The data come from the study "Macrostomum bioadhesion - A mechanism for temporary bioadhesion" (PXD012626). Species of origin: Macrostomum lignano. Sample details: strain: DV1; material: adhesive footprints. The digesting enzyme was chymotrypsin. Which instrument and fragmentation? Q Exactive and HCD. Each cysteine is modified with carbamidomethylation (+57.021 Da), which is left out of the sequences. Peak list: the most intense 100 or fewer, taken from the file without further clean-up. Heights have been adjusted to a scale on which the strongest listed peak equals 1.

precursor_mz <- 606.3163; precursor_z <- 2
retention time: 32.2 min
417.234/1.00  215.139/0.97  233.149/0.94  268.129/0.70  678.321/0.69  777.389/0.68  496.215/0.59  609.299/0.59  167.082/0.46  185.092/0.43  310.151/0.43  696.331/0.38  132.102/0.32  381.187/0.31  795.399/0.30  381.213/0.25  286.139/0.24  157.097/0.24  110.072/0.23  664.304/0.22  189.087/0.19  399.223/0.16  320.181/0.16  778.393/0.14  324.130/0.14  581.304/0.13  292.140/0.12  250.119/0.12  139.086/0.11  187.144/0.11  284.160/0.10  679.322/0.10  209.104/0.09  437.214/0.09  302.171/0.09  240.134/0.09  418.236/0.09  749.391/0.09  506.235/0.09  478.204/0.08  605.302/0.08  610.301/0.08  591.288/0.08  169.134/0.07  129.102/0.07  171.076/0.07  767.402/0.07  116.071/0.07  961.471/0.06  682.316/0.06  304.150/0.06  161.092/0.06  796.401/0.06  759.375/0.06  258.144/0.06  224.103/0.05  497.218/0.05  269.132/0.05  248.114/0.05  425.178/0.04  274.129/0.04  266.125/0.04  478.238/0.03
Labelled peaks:
132.10,y1
233.15,y2
320.18,y3
417.23,y4
310.15,b3
381.19,b4
496.22,b5
609.30,b6
696.33,b7
795.40,b8
215.14,y2-H2O
302.17,y3-H2O
399.22,y4-H2O
292.14,b3-H2O
478.20,b5-H2O
591.29,b6-H2O
678.32,b7-H2O
777.39,b8-H2O
961.47,b10-H2O
581.30,a6
767.40,a8
157.10,int(PS-CO)
161.09,int(ST-CO)
167.08,int(PS-H2O)
171.08,int(ST-H2O)
185.09,int(PS)
189.09,int(ST)
209.10,int(HA)
268.13,int(PST-H2O)
284.16,int(SVP)
286.14,int(PST)
324.13,int(HAD)
425.18,int(THAD)
437.21,int(HADI)
110.07,immonium H
269.13,int(PST-H2O)+i
418.24,y4+i
497.22,b5+i
610.30,b6+i
679.32,b7-H2O+i
778.39,b8-H2O+i
796.40,b8+i
Peptide: ATHADISVPSTL (confidence 0.99)
Chemical formula: C52H86N14O19 | Explained intensity: 87% | Observed mass: 1210.618 Da